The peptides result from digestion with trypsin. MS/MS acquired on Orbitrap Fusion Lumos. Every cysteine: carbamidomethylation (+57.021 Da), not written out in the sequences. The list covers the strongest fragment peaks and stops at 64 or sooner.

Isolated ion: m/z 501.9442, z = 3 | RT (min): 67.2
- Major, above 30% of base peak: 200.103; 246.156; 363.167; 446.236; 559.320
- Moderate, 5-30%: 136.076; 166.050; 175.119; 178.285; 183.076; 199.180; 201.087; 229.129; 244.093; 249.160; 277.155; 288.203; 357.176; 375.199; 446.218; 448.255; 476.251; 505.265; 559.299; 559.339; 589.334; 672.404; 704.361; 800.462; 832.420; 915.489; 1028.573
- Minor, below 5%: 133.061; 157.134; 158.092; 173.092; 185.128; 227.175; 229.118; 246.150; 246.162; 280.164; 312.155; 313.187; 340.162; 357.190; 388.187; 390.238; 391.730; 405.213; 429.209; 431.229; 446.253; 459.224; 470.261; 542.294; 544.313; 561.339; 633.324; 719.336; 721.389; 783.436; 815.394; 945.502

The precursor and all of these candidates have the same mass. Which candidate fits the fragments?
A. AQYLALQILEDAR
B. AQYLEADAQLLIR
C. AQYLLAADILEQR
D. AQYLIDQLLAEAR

D, sequence AQYLIDQLLAEAR.

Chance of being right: 99%
Ions assigned: 136.076 -> immonium Y | 157.134 -> internal-LA-CO | 158.092 -> y1-NH3 | 173.092 -> internal-AE-CO | 175.119 -> y1 | 183.076 -> b2-NH3 | 185.128 -> internal-LA | 199.180 -> internal-LI-CO | 200.103 -> b2 | 201.087 -> internal-AE | 227.175 -> internal-LI | 229.118 -> internal-ID | 229.129 -> y2-NH3 | 244.093 -> internal-DQ | 246.156 -> y2 | 249.160 -> internal-YL-CO | 277.155 -> internal-YL | 280.164 -> y5++ | 357.176 -> internal-IDQ | 357.190 -> y3-H2O | 363.167 -> b3 | 375.199 -> y3 | 390.238 -> internal-YLI | 391.730 -> y7-H2O++ | 405.213 -> internal-QYL | 429.209 -> y4-NH3 | 446.236 -> y4 | 448.255 -> a4 | 459.224 -> b4-NH3 | 470.261 -> internal-LIDQ | 476.251 -> b4 | 505.265 -> internal-YLID | 542.294 -> y5-NH3 | 559.320 -> y5 | 561.339 -> a5 | 589.334 -> b5 | 672.404 -> y6 | 704.361 -> b6 | 783.436 -> y7-NH3 | 800.462 -> y7 | 815.394 -> b7-NH3 | 832.420 -> b7 | 915.489 -> y8 | 945.502 -> b8 | 1028.573 -> y9